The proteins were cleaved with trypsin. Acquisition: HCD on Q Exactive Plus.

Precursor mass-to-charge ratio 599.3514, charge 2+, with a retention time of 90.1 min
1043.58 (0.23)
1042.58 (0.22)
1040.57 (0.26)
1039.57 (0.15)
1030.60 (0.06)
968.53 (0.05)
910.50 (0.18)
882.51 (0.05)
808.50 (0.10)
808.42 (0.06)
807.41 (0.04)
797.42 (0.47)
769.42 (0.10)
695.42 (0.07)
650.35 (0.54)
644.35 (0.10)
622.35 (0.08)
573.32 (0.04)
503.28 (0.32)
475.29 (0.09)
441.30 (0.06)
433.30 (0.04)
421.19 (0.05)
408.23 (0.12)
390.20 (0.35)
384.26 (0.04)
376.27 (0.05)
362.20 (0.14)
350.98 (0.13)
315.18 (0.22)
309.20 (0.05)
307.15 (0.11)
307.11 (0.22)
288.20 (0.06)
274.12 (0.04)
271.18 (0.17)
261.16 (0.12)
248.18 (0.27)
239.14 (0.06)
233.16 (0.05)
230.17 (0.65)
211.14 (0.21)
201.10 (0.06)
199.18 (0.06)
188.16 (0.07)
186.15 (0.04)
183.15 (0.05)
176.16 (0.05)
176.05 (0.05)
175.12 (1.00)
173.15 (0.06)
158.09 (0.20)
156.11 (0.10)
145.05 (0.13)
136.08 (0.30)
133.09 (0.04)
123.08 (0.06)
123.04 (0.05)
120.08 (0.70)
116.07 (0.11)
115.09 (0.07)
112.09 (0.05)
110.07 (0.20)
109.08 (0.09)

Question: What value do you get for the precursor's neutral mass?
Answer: The calculation (m/z − 1.00728) × 2 returns 1196.688 Da.

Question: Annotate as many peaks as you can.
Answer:
ion	m/z
y1+ +R	175.12
y2+ +L	288.20
y5+ +FFL	695.42
y6+ +L	808.50
b1+ +(+229.16)-C(+57.02)	390.20
b2+ +L	503.28
b3+ +F	650.35
b4+ +F	797.42
b5+ +L	910.50
y1-NH3+	158.09
y2-NH3+	271.18
y3-NH3+	384.26
a1+	362.20
a2+	475.29
a3+	622.35
a4+	769.42
a5+	882.51
internal-LF-CO	233.16
internal-LF	261.16
internal-LFF	408.23
immonium R-NH3	112.09
immonium F	120.08
intact tag	230.17

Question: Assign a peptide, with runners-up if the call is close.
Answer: {"(+229.16)-C(+57.02)LFFLLR": "almost certain, 99%"}